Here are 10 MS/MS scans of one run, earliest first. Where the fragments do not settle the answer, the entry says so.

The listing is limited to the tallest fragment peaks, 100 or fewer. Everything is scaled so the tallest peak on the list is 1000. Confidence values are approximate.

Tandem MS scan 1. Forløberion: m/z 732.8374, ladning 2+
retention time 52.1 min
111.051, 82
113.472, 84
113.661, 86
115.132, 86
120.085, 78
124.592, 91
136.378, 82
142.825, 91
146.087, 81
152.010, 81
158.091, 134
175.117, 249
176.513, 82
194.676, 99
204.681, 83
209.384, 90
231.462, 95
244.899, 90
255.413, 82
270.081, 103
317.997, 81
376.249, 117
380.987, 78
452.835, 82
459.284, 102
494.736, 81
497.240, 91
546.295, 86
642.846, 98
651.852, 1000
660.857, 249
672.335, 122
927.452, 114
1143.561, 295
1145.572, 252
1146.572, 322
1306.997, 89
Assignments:
- y1, 175.117
- y5, 546.295
- b1, 376.249
- y1-NH3, 158.091
- y7-H3PO4, 672.335
Potential peptides:
- (+304.21)-AM(+15.99)ATGS(+79.97)GSNLR [moderate]
- (+304.21)-AM(+15.99)ATGSGS(+79.97)NLR [very weak]
- (+304.21)-AM(+15.99)AT(+79.97)GSGSNLR [very weak]
Same sequence; the site is what is uncertain.
Protein match: Protein FAM209A (FAM209A, Q5JX71)

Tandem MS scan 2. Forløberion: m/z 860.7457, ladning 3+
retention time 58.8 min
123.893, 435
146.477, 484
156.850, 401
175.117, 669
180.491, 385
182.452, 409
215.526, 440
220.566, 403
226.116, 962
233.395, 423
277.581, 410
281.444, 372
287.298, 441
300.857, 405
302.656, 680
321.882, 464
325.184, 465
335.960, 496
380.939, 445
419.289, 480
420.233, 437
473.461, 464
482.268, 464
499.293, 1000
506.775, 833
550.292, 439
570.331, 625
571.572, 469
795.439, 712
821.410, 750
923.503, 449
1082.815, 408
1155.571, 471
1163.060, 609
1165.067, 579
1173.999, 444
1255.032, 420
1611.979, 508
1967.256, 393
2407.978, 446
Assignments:
- y1, 175.117
- y4, 499.293
- y5, 570.331
- y7, 795.439
- y8, 923.503
- y4-NH3, 482.268
- b6-H2O++, 506.775
- b7-H3PO4++, 550.292
- int. PLN, 325.184
Potential peptides:
- (+304.21)-RPSQEQS(+79.97)ASASSGQPQAPLNR [weak]
- (+304.21)-RPS(+79.97)QEQSASASSGQPQAPLNR [very weak]
- (+304.21)-RPSQEQSASASS(+79.97)GQPQAPLNR [very weak]
Same sequence; the site is what is uncertain.

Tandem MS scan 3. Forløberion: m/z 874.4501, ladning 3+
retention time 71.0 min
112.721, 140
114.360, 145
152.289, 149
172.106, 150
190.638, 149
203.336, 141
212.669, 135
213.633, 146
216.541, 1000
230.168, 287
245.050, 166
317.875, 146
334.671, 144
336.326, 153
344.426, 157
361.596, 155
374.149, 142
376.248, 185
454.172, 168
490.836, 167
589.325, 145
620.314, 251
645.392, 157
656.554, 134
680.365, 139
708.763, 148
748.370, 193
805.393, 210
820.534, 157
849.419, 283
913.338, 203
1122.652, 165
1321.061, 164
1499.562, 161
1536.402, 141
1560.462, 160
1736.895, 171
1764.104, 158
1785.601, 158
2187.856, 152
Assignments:
- y3++, 490.836
- b1, 376.248
- b3, 620.314
- b5, 748.370
- b6, 849.419
Potential peptides:
- (+304.21)-AEDGATPSPSNET(+79.97)PK(+304.21)K(+304.21) [weak]
- (+304.21)-AEDGATPS(+79.97)PSNETPK(+304.21)K(+304.21) [very weak]
- (+304.21)-AEDGATPSPS(+79.97)NETPK(+304.21)K(+304.21) [very weak]
Same sequence; the site is what is uncertain.
Protein match: Myristoylated alanine-rich C-kinase substrate (MARCKS, P29966)

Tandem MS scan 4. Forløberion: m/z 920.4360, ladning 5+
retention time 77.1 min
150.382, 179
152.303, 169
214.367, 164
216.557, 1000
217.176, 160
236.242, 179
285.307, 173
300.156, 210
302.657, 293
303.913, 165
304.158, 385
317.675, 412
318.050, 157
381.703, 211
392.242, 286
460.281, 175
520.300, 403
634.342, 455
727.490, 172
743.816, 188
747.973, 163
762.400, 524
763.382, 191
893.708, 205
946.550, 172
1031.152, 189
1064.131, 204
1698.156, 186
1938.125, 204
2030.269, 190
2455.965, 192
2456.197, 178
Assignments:
- y2, 304.158
- b1, 392.242
- b2, 520.300
- b3, 634.342
- b4, 762.400
Potential peptides:
- (+304.21)-SQNQVTIPSQDQEHGHK(+304.21)ENK(+304.21)M(+15.99)SY(+79.97)QSSSTEER [very weak]
- (+304.21)-SQNQVT(+79.97)IPSQDQEHGHK(+304.21)ENK(+304.21)M(+15.99)SYQSSSTEER [very weak]
- (+304.21)-SQNQVTIPSQDQEHGHK(+304.21)ENK(+304.21)M(+15.99)SYQS(+79.97)SSTEER [very weak]
- (+304.21)-SQNQVTIPSQDQEHGHK(+304.21)ENK(+304.21)M(+15.99)SYQSSS(+79.97)TEER [very weak]
Same sequence; the site is what is uncertain.

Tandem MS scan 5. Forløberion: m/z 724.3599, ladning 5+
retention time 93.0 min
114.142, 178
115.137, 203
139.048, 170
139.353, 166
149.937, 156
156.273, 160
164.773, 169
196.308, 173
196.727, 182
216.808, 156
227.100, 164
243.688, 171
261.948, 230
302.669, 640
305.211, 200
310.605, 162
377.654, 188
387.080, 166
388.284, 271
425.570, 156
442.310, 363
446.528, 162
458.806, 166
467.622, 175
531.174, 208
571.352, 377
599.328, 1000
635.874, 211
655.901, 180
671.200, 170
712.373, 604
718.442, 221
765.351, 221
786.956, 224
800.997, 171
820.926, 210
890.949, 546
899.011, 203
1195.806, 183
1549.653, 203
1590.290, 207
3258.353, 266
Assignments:
- y2++, 442.310
- y4++, 571.352
- y5++, 635.874
- b4, 765.351
- b5++, 599.328
- b7++, 712.373
- b10++, 890.949
- y9-H3PO4++, 820.926
- tag ion, 305.211
Potential peptides:
- (+304.21)-ESEDK(+304.21)PEIEDVGS(+79.97)DEEEEK(+304.21)K(+304.21) [strong]
PTMs: a TMTpro tag on the N-terminus, a TMTpro tag on K5, phosphorylation on S13, a TMTpro tag on K19 and a TMTpro tag on K20
Protein match: Heat shock protein HSP 90-alpha (HSP90AA1, P07900)

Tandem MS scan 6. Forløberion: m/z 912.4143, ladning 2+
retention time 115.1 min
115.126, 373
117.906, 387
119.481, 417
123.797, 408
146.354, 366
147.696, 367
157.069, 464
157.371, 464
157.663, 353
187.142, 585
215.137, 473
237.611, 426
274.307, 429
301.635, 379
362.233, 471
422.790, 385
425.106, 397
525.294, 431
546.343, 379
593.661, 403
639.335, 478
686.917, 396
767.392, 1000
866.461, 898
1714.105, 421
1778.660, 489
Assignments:
- b1, 362.233
- b2, 525.294
- b3, 639.335
- b4, 767.392
- b5, 866.461
Potential peptides:
- (+304.21)-GYNQVTSEVT(+79.97)LND [weak]
- (+304.21)-GYNQVTS(+79.97)EVTLND [very weak]
- (+304.21)-GYNQVT(+79.97)SEVTLND [very weak]
Same sequence; the site is what is uncertain.
Protein match: Uncharacterized protein CXorf66 (CXorf66, Q5JRM2)

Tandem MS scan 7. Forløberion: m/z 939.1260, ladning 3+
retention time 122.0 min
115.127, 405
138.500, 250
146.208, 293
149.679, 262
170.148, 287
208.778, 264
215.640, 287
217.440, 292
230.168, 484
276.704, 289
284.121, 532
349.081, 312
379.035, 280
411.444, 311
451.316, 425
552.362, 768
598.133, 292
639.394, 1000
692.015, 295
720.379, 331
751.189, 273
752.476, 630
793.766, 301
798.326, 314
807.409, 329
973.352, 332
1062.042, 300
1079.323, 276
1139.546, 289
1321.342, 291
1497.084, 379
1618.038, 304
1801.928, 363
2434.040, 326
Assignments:
- y1, 451.316
- y2, 552.362
- y3, 639.394
- y4, 752.476
- b5, 720.379
- b6, 807.409
- int. PAD, 284.121
Potential peptides:
- (+304.21)-AASADSTTEGT(+79.97)PADGFTVLSTK(+304.21) [very weak]
- (+304.21)-AASADST(+79.97)TEGTPADGFTVLSTK(+304.21) [very weak]
- (+304.21)-AASADSTT(+79.97)EGTPADGFTVLSTK(+304.21) [very weak]
- (+304.21)-AASADSTTEGTPADGFT(+79.97)VLSTK(+304.21) [very weak]
Same sequence; the site is what is uncertain.
Protein match: Core histone macro-H2A.1 (MACROH2A1, O75367)

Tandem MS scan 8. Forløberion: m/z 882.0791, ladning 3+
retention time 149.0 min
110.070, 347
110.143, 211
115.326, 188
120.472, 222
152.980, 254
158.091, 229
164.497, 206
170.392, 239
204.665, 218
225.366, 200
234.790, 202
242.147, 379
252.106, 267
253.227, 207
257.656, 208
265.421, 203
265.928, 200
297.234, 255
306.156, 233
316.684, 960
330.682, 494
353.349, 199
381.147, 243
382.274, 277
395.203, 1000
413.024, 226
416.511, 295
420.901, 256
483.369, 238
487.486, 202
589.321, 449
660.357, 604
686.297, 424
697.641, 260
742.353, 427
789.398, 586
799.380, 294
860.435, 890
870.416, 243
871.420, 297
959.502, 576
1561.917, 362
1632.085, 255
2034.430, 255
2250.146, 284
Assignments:
- y2, 306.156
- y5, 686.297
- y6, 799.380
- y7, 870.416
- y1-NH3, 158.091
- b4-H3PO4, 589.321
- b5-H3PO4, 660.357
- b6-H3PO4, 789.398
- b7-H3PO4, 860.435
- b8-H3PO4, 959.502
- immonium H, 110.070
Potential peptides:
- (+304.21)-GTGS(+79.97)AEAVLQNAYQAIHNEMR [moderate]
- (+304.21)-GT(+79.97)GSAEAVLQNAYQAIHNEMR [very weak]
Same sequence; the site is what is uncertain.
Protein match: A-kinase anchor protein 3 (AKAP3, O75969)

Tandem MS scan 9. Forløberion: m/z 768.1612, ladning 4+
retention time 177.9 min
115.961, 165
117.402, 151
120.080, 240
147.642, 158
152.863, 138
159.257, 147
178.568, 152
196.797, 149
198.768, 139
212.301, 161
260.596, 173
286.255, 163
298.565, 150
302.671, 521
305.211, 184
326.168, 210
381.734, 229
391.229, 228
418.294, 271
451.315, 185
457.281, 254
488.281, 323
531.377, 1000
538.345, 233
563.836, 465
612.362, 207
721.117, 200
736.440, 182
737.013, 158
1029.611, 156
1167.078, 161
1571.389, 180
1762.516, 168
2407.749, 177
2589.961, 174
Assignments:
- y1, 451.315
- y2, 538.345
- y4, 736.440
- b1, 418.294
- b2, 531.377
- y7-H3PO4, 1029.611
- y8-H3PO4++, 563.836
- y9-H3PO4++, 612.362
- int. PID, 326.168
- immonium F, 120.080
- tag ion, 305.211
Potential peptides:
- (+304.21)-LLPIDGANDLFFQPPPLT(+79.97)PTSK(+304.21) [strong]
PTMs: a TMTpro tag on the N-terminus, phosphorylation on T18 and a TMTpro tag on K22
Protein match: Protein O-GlcNAcase (OGA, O60502)

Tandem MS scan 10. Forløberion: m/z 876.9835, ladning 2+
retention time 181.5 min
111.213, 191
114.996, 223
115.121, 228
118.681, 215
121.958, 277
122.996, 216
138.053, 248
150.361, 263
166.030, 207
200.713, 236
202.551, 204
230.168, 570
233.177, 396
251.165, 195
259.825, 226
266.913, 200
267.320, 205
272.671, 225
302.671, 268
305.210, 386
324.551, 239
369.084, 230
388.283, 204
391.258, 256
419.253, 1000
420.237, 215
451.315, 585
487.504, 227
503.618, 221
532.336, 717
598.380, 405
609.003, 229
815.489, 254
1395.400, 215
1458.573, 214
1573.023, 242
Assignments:
- y1, 451.315
- y2, 598.380
- b1, 419.253
- b2, 532.336
- a1, 391.258
Potential peptides:
- (+304.21)-NLLS(+79.97)ETIFK(+304.21) [moderate]
- (+304.21)-NLLSET(+79.97)IFK(+304.21) [very weak]
Same sequence; the site is what is uncertain.
Protein match: A-kinase anchor protein 3 (AKAP3, O75969)

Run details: Species of origin: Homo sapiens. Obese participants were followed before and 3 and 6 months after bariatric surgery, and compared with normal-weight controls. Sperm and seminal fluid proteomes and phosphoproteomes were measured with TMT labelling. Protease for the digest: trypsin. Acquired on Q Exactive with HCD.